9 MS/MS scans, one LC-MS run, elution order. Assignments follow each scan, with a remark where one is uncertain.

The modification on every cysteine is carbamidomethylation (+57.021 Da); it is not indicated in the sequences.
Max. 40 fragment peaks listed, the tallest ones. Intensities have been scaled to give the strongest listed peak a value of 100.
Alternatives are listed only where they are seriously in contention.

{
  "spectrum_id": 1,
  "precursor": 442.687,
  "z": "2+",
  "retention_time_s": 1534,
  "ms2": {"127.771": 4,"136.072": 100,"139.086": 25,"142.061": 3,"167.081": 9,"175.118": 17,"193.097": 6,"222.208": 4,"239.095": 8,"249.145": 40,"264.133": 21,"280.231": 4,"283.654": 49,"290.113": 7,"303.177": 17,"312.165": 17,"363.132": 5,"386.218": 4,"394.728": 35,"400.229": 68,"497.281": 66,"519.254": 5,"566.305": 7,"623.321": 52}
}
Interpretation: YGS(ph)PPQR
Confidence: fairly high, 95%
Formula: C35H54N11O14P; Matched intensity: 60%
Marked peaks: 175.118 (y1), 193.097 (a2), 249.145 (y4++), 283.654 (y5-H3PO4++), 290.113 (b3-H3PO4), 303.177 (y2), 312.165 (y6-H3PO4++), 400.229 (y3), 497.281 (y4), 566.305 (y5-H3PO4), 623.321 (y6-H3PO4)

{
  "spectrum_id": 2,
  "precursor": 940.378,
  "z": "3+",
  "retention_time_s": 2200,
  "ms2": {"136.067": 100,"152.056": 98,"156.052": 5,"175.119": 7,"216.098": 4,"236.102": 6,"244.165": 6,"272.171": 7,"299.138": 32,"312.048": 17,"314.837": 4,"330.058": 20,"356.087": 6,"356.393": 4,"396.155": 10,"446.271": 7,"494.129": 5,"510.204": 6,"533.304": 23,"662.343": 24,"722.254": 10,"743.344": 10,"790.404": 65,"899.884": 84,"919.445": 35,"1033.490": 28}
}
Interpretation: YYS(ph)PCEEHPAETNQNEGAESGTIR
Confidence: fairly high, 85%
Formula: C113H168N33O48PS; Matched intensity: 39%
Marked peaks: 175.119 (y1), 299.138 (a2), 396.155 (b3-H3PO4), 446.271 (y4), 494.129 (b3), 533.304 (y5), 662.343 (y6), 722.254 (b11++), 790.404 (y8), 919.445 (y9), 1033.490 (y10)

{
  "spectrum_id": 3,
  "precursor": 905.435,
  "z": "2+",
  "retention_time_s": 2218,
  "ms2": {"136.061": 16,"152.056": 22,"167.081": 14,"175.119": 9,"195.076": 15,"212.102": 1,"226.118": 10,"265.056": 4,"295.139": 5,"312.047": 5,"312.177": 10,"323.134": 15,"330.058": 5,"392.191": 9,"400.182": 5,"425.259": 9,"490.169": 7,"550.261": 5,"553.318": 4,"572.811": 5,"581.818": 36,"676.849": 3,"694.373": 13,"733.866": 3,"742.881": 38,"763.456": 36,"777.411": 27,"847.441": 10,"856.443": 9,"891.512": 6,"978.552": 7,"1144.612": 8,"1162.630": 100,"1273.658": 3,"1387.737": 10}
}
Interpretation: ASPS(ph)PQPSSQPLQIHR
Confidence: fairly high, 90%
Other contenders: AS(ph)PSPQPSSQPLQIHR [very low, 5%]
These differ only in where the modification sits.
Formula: C74H121N24O27P; Matched intensity: 67%
Marked peaks, assuming the first: 175.119 (y1), 226.118 (internal PQ), 265.056 (internal PS(ph)), 312.177 (y2), 400.182 (internal QPSS), 425.259 (y3), 490.169 (internal PS(ph)PQ), 550.261 (b6-H3PO4), 553.318 (y4), 572.811 (y10-H2O++), 581.818 (y10++), 694.373 (y12++), 763.456 (y6), 777.411 (y14-H3PO4++), 856.443 (prec-H3PO4++), 891.512 (y7), 978.552 (y8), 1144.612 (y10-H2O), 1162.630 (y10), 1273.658 (y11-NH3), 1387.737 (y12)

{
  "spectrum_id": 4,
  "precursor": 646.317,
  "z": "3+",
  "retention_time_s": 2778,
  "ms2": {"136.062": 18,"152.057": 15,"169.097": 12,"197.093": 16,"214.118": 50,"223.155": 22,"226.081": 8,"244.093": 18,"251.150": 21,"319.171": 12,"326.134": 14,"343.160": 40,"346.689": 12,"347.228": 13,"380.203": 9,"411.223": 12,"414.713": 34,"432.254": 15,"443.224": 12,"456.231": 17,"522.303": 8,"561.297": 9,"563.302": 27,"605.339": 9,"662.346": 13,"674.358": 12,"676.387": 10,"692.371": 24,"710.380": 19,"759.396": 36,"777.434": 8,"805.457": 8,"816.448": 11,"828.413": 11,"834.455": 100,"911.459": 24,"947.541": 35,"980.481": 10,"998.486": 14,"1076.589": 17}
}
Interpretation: HIISATSLSTS(ph)PTELGSR
Confidence: fairly high, 90%
Other contenders: HIISATSLS(ph)TSPTELGSR [very low, 5%]
These differ only in where the modification sits.
Formula: C78H134N23O32P; Matched intensity: 34%
Marked peaks, assuming the first: 223.155 (a2), 251.150 (b2), 319.171 (y3), 346.689 (b7-H2O++), 380.203 (y7++), 414.713 (y8-H3PO4++), 432.254 (y4), 522.303 (b5), 561.297 (y5), 605.339 (b6-H2O), 662.346 (y6), 692.371 (b7-H2O), 710.380 (b7), 759.396 (y7), 805.457 (b8-H2O), 828.413 (y8-H3PO4)

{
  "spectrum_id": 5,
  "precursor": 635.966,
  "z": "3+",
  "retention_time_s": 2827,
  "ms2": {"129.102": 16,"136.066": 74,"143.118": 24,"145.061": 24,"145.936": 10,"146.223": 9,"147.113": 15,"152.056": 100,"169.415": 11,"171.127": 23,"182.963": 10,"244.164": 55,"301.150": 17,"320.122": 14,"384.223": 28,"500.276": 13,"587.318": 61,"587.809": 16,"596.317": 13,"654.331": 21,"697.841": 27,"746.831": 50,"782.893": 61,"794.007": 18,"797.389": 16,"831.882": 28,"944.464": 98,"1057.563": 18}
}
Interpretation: SGVGLSSYLSTEKDAS(ph)PK
Confidence: fairly high, 95%
Formula: C78H129N20O33P; Matched intensity: 42%
Marked peaks: 129.102 (y1-H2O), 145.061 (b2), 147.113 (y1), 244.164 (y2), 301.150 (b4), 384.223 (y4-H3PO4), 654.331 (y12-H3PO4++), 697.841 (y13-H3PO4++), 746.831 (y13++), 944.464 (y9-H3PO4), 1057.563 (y10-H3PO4)

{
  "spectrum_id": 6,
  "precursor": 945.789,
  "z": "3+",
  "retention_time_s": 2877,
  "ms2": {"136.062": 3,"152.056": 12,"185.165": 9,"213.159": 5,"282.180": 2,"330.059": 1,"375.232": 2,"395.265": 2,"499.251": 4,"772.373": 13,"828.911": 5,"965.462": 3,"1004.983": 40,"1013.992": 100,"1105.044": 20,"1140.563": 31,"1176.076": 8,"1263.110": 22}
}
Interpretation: VLSSAAS(ph)LPGSELPSSRPEGSQGGELSR
Confidence: fairly high, 85%
Formula: C114H192N35O47P; Matched intensity: 92%
Marked peaks: 185.165 (a2), 213.159 (b2), 282.180 (b3-H2O), 375.232 (y3), 772.373 (y15++), 828.911 (y16++), 965.462 (y19++), 1004.983 (y20-H2O++), 1013.992 (y20++), 1105.044 (y22-H3PO4++), 1140.563 (y23-H3PO4++), 1176.076 (y24-H3PO4++), 1263.110 (y26-H3PO4++)

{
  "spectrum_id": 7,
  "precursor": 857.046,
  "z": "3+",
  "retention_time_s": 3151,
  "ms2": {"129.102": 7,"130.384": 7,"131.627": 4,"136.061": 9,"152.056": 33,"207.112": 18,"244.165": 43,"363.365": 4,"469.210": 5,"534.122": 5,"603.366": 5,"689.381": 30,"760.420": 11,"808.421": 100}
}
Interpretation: SFS(ph)KEELM(ox)SSDLEETAGSTSIPK
Confidence: very low, 15%
Other contenders: S(ph)FSKEELM(ox)SSDLEETAGSTSIPK [very low, 15%]; SFSKEELM(ox)SS(ph)DLEETAGSTSIPK [very low, 15%]; SFSKEELM(ox)S(ph)SDLEETAGSTSIPK [very low, 10%]
These differ only in where the modification sits.
Marked peaks, assuming the first: 129.102 (y1-H2O), 207.112 (a2), 244.165 (y2), 689.381 (y7), 760.420 (y8)

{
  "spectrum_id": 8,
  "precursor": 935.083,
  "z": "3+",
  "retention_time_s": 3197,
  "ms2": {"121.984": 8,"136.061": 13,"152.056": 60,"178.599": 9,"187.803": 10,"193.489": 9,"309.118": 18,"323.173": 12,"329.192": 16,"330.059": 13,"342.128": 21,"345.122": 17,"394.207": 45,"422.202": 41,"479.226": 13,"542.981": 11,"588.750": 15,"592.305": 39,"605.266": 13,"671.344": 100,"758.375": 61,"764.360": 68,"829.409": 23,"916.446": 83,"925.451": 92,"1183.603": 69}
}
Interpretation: QQSLGGSES(ph)PGPAPCSPGLSASPASSPGR
Confidence: low, 45%
Other contenders: QQS(ph)LGGSESPGPAPCSPGLSASPASSPGR [very low, 25%]; QQSLGGS(ph)ESPGPAPCSPGLSASPASSPGR [very low, 20%]
These differ only in where the modification sits.
Marked peaks, assuming the first: 323.173 (internal PGPA), 329.192 (y3), 345.122 (internal PCS), 592.305 (y13++), 671.344 (y7), 758.375 (y8), 764.360 (y16++), 829.409 (y9), 916.446 (y10), 925.451 (y20++), 1183.603 (y13)

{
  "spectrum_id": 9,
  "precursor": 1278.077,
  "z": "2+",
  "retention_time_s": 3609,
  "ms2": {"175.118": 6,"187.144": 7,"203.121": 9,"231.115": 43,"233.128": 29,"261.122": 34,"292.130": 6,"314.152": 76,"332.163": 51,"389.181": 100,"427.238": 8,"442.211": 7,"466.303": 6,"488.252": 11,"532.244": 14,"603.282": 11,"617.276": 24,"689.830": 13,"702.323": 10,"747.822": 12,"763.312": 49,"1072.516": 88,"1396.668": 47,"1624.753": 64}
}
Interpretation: VMTIPYQPMPASS(ph)PVICAGGQDR
Confidence: medium, 80%
Other contenders: VMTIPYQPMPAS(ph)SPVICAGGQDR [very low, 10%]
These differ only in where the modification sits.
Marked peaks, assuming the first: 175.118 (y1), 203.121 (a2), 231.115 (b2), 233.128 (internal PY-CO), 261.122 (internal PY), 292.130 (internal YQ), 314.152 (b3-H2O), 332.163 (b3), 389.181 (internal PYQ), 427.238 (b4-H2O), 532.244 (y5), 603.282 (y6), 617.276 (internal PYQPM), 747.822 (y14++), 763.312 (y7), 1072.516 (y10), 1396.668 (y14-H3PO4), 1624.753 (y16-H3PO4)

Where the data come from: Organism: Homo sapiens. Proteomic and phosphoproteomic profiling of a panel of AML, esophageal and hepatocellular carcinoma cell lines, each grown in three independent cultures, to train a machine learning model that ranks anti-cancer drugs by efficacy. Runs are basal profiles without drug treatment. Urea lysis, trypsin digestion, Oasis HLB desalting, TiO2 phosphopeptide enrichment; LC-MS/MS on Dionex UltiMate 3000 with Q Exactive Plus, 60 min gradient, data-dependent HCD acquisition. Conditions of this sample: material: cancer cell line. The proteins underwent trypsin digestion. For these measurements the instrument was Q Exactive Plus.